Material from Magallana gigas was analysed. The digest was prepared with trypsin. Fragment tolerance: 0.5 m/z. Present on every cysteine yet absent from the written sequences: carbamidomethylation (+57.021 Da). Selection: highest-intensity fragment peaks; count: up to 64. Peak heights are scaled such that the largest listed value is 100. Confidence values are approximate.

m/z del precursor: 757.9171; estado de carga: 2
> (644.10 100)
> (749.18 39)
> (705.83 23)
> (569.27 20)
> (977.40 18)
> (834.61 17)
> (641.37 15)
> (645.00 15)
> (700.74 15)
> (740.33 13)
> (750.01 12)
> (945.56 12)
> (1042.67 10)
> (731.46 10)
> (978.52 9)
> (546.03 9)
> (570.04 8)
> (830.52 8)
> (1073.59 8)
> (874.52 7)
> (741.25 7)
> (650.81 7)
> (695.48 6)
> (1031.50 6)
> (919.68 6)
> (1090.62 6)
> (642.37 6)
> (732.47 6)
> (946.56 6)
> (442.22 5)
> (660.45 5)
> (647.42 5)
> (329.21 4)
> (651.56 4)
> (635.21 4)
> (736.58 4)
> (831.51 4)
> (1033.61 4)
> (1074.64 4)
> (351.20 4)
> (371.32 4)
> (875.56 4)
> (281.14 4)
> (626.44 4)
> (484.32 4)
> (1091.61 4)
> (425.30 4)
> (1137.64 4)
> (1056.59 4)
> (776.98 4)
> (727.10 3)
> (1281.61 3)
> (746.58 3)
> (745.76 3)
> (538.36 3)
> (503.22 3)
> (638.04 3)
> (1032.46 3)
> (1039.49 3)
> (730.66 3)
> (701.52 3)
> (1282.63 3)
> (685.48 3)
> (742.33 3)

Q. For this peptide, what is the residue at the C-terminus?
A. R, that is, arginine.

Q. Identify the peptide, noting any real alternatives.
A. DIPVLFVANKQDR (confident, 99%)

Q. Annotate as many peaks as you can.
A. 660.45 [y_5], 731.46 [y_6], 830.52 [y_7], 977.40 [y_8], 1090.62 [y_9], 644.10 [y_11++], 700.74 [y_12++], 425.30 [b_4], 538.36 [b_5], 685.48 [b_6], 1073.59 [y_9-NH3], 546.03 [y_9++ or y_4], 749.18 [precursor-H2O++], 732.47 [y_6 M+1], 831.51 [y_7 M+1], 978.52 [y_8 M+1], 1074.64 [y_9-NH3 M+1], 1091.61 [y_9 M+1]

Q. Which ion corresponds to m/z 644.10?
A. At m/z 644.10 the ion is y_11++, which denotes the last 11 residues (PVLFVANKQDR), charge 2+.